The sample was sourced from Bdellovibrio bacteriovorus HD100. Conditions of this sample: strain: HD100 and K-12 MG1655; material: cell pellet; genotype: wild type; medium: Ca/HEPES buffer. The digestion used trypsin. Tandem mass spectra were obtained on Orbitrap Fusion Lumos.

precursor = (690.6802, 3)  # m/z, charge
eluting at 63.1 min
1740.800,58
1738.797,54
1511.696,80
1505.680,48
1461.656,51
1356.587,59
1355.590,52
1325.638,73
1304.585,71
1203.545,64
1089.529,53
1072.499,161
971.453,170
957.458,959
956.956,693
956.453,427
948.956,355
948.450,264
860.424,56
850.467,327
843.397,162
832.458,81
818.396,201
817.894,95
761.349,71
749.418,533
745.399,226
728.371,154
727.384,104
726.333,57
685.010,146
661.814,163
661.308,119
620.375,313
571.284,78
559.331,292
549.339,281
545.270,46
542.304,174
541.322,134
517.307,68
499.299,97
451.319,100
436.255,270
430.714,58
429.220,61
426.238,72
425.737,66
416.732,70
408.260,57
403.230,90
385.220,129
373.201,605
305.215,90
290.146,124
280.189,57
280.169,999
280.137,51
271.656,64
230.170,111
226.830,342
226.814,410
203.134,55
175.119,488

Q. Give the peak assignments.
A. 175.119 is y1 | 290.146 is y2 | 559.331 is y4 | 280.169 is y4(2+) | 745.399 is y6 | 373.201 is y6(2+) | 860.424 is y7 | 430.714 is y7(2+) | 1089.529 is y9 | 545.270 is y9(2+) | 661.308 is y11(2+) | 761.349 is y13(2+) | 817.894 is y14(2+) | 436.255 is b1 | 549.339 is b2 | 620.375 is b3 | 749.418 is b4 | 850.467 is b5 | 1325.638 is b9 | 1511.696 is b11 | 429.220 is y3-17 | 541.322 is y4-18 | 542.304 is y4-17 | 271.656 is y4-17(2+) | 727.384 is y6-18 | 728.371 is y6-17 | 843.397 is y7-17 | 971.453 is y8-17 | 1072.499 is y9-17 | 1203.545 is y10-17 | 1304.585 is y11-17 | 832.458 is b5-18 | 408.260 is a1 | 685.010 is parent-17(3+) | 385.220 is int(DIR) | 305.215 is whole tag | 661.814 is y11(2+)+i

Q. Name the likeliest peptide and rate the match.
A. (tmtpro)-MLAETMTQDADIRDR - near certain, 99%

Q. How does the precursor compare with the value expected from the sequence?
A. Calculated m/z 690.6808 implies an error of -0.9 ppm.

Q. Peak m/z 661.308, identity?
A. The ion at m/z 661.308 is y11(2+), corresponding to the last 11 residues (TMTQDADIRDR), charge 2+.

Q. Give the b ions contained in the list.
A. b1, b2, b3, b4, b5, b9 and b11.

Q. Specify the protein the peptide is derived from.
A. RNA-binding protein (Bd2626, Q6MJZ0), residues 1 to 15.